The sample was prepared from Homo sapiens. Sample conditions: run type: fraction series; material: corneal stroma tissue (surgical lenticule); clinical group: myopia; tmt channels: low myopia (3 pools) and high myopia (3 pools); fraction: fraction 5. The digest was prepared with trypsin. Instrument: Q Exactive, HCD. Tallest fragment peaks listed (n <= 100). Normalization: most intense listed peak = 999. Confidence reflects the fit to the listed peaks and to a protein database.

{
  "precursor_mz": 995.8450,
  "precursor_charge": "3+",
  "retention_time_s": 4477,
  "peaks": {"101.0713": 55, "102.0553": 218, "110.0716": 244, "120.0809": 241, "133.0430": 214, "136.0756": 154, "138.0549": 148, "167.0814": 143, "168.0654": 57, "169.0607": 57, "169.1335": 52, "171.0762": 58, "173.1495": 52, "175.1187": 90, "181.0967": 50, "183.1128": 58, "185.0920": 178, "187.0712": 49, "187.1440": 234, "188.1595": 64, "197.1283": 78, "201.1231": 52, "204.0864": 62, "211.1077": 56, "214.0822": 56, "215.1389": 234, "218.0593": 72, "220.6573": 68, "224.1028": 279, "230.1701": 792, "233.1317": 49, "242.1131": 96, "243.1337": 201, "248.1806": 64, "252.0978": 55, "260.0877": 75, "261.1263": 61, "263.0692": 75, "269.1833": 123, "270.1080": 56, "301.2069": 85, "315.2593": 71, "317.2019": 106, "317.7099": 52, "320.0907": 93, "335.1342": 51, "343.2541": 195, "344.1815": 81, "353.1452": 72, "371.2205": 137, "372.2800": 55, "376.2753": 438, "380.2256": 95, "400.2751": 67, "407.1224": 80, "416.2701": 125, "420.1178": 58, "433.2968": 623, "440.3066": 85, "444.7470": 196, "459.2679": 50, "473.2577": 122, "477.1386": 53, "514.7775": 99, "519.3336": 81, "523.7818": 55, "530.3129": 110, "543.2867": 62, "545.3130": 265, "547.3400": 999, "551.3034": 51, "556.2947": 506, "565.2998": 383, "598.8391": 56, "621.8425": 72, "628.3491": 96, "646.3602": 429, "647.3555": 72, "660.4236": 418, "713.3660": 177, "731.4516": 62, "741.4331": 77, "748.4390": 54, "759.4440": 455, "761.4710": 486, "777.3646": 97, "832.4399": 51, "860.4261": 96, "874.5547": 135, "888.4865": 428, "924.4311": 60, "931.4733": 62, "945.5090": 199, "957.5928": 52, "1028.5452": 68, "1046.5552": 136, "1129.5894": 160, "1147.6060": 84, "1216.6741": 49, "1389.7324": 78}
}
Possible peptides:
* [+229.1629]-SVETLEGTTLEVGC[+57.0215]SGDM[+15.9949]LTINGK[+229.1629] [99%]
PTMs: a TMT 6/10/11-plex tag on the N-terminus, carbamidomethylation on C14, oxidation on M18 and a TMT 6/10/11-plex tag on K24
Elemental formula: C119[13C]8H215N29[15N]2O46S2
Explained intensity: 52%
Bond coverage: 16 of 23
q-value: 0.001
Taxon: Homo sapiens
Precursor neutral mass: 2984.513 Da
Order not shown by the fragments: L10-E11, V12-M18
Fragment matches: [(102.06, "imm(E)"), (133.04, "imm(C(cam))"), (230.17, "tag ion"), (260.09, "internal-SGD"), (317.20, "b1"), (320.09, "internal-GDM[+15.9949]"), (344.18, "internal-ETL"), (376.28, "y1"), (407.12, "internal-SGDM[+15.9949]"), (416.27, "b2"), (420.12, "internal-C[+57.0215]SGD"), (433.30, "y2"), (530.31, "y3-NH3"), (545.31, "b3"), (547.34, "y3"), (628.35, "b4-H2O"), (646.36, "b4"), (660.42, "y4"), (731.45, "a5"), (741.43, "b5-H2O"), (759.44, "b5"), (761.47, "y5"), (874.55, "y6"), (888.49, "b6"), (945.51, "b7"), (957.59, "y7-CH4SO"), (1028.55, "b8-H2O"), (1046.56, "b8"), (1129.59, "b9-H2O"), (1147.61, "b9"), (1216.67, "y10-CH4SO"), (1389.73, "b11")]